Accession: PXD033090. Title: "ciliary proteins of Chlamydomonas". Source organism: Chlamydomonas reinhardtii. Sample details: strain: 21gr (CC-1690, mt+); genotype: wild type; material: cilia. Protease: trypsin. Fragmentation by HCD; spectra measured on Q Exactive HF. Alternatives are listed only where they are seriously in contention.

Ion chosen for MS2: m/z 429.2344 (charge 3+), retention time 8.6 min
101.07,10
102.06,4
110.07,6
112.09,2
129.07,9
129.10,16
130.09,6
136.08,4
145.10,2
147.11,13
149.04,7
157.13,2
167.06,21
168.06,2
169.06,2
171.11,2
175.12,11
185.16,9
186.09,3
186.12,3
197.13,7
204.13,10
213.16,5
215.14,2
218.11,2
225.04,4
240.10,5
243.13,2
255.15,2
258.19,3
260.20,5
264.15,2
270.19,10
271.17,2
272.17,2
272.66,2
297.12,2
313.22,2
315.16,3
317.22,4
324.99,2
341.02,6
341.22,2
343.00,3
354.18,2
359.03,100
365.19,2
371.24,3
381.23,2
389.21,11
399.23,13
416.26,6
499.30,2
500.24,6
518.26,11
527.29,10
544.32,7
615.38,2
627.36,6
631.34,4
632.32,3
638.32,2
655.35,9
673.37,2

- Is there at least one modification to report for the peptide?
  No, none.

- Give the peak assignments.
  101.07 (imm(Q)); 102.06 (imm(E)); 112.09 (imm(R-NH3)); 129.10 (y1-H2O); 130.09 (y1-NH3); 147.11 (y1); 186.12 (y2-H2O); 204.13 (y2); 255.15 (b4-H2O 2+); 264.15 (b4 2+); 270.19 (b2); 315.16 (y3-NH3); 371.24 (a3); 381.23 (b3-H2O); 389.21 (y4); 399.23 (b3); 499.30 (a4); 500.24 (y5-H2O); 518.26 (y5); 527.29 (b4); 631.34 (y6); 638.32 (b5-NH3); 655.35 (b5)

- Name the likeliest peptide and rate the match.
  RLEQQLEGQGK - 99%

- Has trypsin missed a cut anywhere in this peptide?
  Cleavage was missed after R1, for a total of 1.